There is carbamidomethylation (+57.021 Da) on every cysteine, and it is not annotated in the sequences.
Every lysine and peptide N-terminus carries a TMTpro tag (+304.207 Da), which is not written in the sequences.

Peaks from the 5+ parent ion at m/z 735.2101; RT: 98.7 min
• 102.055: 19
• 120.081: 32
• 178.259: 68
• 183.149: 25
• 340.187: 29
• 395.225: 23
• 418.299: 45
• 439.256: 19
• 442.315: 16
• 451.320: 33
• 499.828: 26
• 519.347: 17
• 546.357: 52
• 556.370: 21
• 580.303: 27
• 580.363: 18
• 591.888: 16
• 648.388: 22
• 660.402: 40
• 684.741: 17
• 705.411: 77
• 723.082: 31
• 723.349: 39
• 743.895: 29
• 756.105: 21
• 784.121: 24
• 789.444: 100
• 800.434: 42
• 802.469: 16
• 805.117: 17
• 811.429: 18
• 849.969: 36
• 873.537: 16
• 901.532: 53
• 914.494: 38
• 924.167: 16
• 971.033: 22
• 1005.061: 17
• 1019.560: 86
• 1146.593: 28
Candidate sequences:
#1 LQNEIEDLM[Oxidation]VDVERSNAAAAALDKK	near certain, 99%
PTMs: oxidation on M9
Formula: C139[13C]21H270N36[15N]6O52S
Error: +3.3 ppm
Cleavages seen: 15 of 24
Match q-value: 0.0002
Neutral mass: 3671.014 Da
Annotation: y1 (451.320), y2++ (442.315), y3++ (499.828), y4++ (556.370), y5++ (591.888), y14+++ (684.741), y15+++ (723.082), y16+++ (756.105), y17+++ (805.117), y20+++ (924.167), b1 (418.299), b2 (546.357), b3 (660.402), b4 (789.444), b7 (1146.593), E immonium (102.055)
Looks chimeric with: TLEGPVPLEVIVIDQNDNRPIFR, 4+, precursor 735.41. Ions: b2 (519.347), b3 (648.388), b4 (705.411), y6 (802.469), b6 (901.532)

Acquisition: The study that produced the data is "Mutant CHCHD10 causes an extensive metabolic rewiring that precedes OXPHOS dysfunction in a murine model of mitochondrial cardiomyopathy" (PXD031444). Biological source: Mus musculus. Sample conditions: material: heart. The peptides result from digestion with trypsin. Run on Orbitrap Fusion Lumos, fragmented with HCD.